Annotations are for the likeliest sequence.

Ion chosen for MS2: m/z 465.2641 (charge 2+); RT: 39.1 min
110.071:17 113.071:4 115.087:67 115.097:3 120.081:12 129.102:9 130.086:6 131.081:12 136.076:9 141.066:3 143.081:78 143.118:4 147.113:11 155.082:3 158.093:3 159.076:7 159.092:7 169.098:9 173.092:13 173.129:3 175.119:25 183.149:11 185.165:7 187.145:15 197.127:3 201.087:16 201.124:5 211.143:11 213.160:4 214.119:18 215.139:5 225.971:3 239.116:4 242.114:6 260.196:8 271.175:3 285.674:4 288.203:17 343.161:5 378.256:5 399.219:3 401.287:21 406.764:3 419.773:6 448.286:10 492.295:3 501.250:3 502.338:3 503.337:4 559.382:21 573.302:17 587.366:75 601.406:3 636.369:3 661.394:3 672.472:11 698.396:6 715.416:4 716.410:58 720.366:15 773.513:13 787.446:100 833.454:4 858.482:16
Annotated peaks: 175.119 -> y1, 288.203 -> y2, 401.287 -> y3, 587.366 -> y4, 716.410 -> y5, 787.446 -> y6, 858.482 -> y7, 143.081 -> b2, 214.119 -> b3, 343.161 -> b4, 158.093 -> y1-NH3, 271.175 -> y2-NH3, 285.674 -> y4-NH3 2+, 698.396 -> y5-H2O, 115.087 -> a2, 173.092 -> int AE-CO, 201.087 -> int AE, 159.092 -> imm. W
Rank 1: AAAEWLLR
ID confidence: 99%
Elemental formula: C43H68N12O11 | Theoretical neutral mass: 928.5131 Da | Precursor mass error: +0.6 ppm | Matched intensity: 62% | Backbone bonds with an ion: 7 of 7 | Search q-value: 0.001 | From protein: ATP synthase subunit s mitochondrial (DMAC2L, A0A2U9CHQ2) | Residues: 46-53 | Organism: Scophthalmus maximus | Observed mass: 928.514 Da | Order taken from the database: none

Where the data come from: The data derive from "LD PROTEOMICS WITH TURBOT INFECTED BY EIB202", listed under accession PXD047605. Species of origin: Scophthalmus maximus. Recorded for this sample: material: liver lipid droplets; time: 48 hours post-injection; treatment: PBS injection (control). Cleaved with trypsin. Tandem mass spectra were obtained on Q Exactive HF by means of HCD fragmentation.